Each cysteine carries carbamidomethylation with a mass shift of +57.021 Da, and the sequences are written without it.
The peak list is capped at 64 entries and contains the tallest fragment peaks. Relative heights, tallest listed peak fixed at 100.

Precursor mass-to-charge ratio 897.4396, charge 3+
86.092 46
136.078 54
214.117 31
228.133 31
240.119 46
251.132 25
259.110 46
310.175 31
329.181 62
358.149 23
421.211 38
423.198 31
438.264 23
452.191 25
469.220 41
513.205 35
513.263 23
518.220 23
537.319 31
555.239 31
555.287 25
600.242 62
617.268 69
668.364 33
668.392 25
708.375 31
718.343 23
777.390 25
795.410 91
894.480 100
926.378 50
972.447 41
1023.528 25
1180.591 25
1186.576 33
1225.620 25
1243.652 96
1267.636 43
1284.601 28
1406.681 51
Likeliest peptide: NMSGNLPETINIYGYEVSGNVKYK
Conf.: 90%
Precursor mass error: -3.3 ppm
Explained intensity: 65%
Backbone bonds with an ion: 11 of 23
Measured neutral mass: 2689.297 Da
What each peak is: 86.092 L/I immonium, 136.078 Y immonium, 214.117 NV internal, 228.133 NL internal, 310.175 y2, 329.181 TIN internal, 438.264 y3, 537.319 y4, 600.242 b6-NH3, 617.268 b6, 708.375 y6, 777.390 y7-H2O, 795.410 y7, 894.480 y8, 926.378 b9-H2O, 1023.528 y9, 1186.576 y10, 1225.620 y11-H2O, 1243.652 y11, 1267.636 b12-NH3, 1284.601 b12, 1406.681 y12

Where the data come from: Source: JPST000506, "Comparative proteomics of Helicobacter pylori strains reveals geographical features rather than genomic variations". Experimental condition: organism: Helicobacter pylori. Enzymatic digestion was performed using trypsin.